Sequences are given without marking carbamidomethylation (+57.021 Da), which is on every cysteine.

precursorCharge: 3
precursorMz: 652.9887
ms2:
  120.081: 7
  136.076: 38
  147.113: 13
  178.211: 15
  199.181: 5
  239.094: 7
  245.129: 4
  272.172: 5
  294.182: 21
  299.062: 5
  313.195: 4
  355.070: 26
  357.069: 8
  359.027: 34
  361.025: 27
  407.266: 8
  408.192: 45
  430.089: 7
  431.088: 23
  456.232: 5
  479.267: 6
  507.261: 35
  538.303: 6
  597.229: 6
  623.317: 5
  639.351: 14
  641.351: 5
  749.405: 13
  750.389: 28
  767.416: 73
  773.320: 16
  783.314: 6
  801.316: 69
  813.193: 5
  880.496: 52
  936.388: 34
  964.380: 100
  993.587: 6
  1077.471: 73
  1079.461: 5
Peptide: TNDHEGFYLIQTMLFK, 0.99
Modified residues: none; Calculated mass: 1955.9451 Da; Matched intensity: 68%; Bonds covered: 10 of 15; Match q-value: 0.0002; Organism: Trichoplusia ni; Order not shown by the fragments: T1-E5, G6-F7
Labelled peaks: y1+ 147.113, y2+ 294.182, y3+ 407.266, y4+ 538.303, y5+ 639.351, y6+ 767.416, y7+ 880.496, y8+ 993.587, b5+ 597.229, b7+ 801.316, b8+ 964.380, b9+ 1077.471, y6-H2O+ 749.405, y6-NH3+ 750.389, b7-H2O+ 783.314, a7+ 773.320, a8+ 936.388, Imm-F 120.081, Imm-Y 136.076

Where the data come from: The study covers Spodoptera frugiperda and Trichoplusia ni. Experimental condition: strain: High Five; material: cells; extract: tryptic peptides, high pH reversed-phase prefractionated; method: MaxQuant Andromeda peak list, HCD FTMS. Proteins were cut into peptides with trypsin. Multiply charged fragments may be listed at their singly charged m/z, since the data were charge-deconvoluted.